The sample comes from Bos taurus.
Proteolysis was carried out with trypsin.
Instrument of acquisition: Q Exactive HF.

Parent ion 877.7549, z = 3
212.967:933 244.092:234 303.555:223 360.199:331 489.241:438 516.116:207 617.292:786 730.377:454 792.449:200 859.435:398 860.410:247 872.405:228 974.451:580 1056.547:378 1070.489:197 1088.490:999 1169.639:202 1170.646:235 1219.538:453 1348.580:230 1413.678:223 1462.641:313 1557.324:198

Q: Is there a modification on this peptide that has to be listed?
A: No modification to report.

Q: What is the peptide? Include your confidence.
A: LKETVGDLEAINEMNDELQENAR
Conf.: confident
Lower-ranked matches: none

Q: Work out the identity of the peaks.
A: 244.09 = int. NE, 360.20 = y3, 489.24 = y4, 617.29 = y5, 730.38 = y6, 859.44 = y7, 974.45 = y8, 1056.55 = b10, 1070.49 = y9-H2O, 1088.49 = y9, 1169.64 = b11, 1170.65 = b11 isotope, 1219.54 = y10, 1348.58 = y11, 1462.64 = y12

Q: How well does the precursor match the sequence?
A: Referenced to the computed m/z of 877.7571, the error is -2.5 ppm.

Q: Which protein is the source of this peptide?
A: Dynactin subunit 1 (DCTN1, A0A3Q1LJA4), residues 495 to 517.